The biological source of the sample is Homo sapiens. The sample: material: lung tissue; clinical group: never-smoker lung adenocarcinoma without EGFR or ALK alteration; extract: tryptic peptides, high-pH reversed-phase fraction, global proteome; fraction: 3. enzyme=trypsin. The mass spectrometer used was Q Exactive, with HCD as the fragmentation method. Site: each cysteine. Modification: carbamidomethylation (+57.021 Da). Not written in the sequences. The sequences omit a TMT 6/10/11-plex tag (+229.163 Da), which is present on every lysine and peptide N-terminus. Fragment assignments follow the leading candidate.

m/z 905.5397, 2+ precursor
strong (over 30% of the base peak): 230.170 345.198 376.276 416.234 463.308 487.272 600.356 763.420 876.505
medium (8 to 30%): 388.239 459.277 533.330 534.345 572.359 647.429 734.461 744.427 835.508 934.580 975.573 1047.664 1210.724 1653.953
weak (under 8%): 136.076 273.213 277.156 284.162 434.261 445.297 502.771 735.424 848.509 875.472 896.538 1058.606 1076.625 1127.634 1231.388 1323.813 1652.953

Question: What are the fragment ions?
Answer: y(1) +K (376.276), y(2) +S (463.308), y(3) +A (534.345), y(4) +L (647.429), y(5) +S (734.461), y(6) +T (835.508), y(7) +V (934.580), y(8) +L (1047.664), y(9) +Y (1210.724), y(10) +I (1323.813), b(1) +D (345.198), b(2) +A (416.234), b(3) +A (487.272), b(4) +I (600.356), b(5) +Y (763.420), b(6) +L (876.505), b(7) +V (975.573), b(8) +T (1076.625), y(2)-18 (445.297), b(8)-18 (1058.606), a(2) (388.239), a(3) (459.277), a(4) (572.359), a(5) (735.424), a(6) (848.509), p-18^2 (896.538), int IY (277.156), imm Y (136.076), whole tag (230.170)

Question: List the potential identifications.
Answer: DAAIYLVTSLASK
How sure: 99%

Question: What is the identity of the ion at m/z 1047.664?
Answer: The ion y(8) gives the peak at m/z 1047.664; it corresponds to the last 8 residues (LVTSLASK), charge 1+.

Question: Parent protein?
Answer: Exportin-2 (CSE1L, P55060), residues 428 to 440.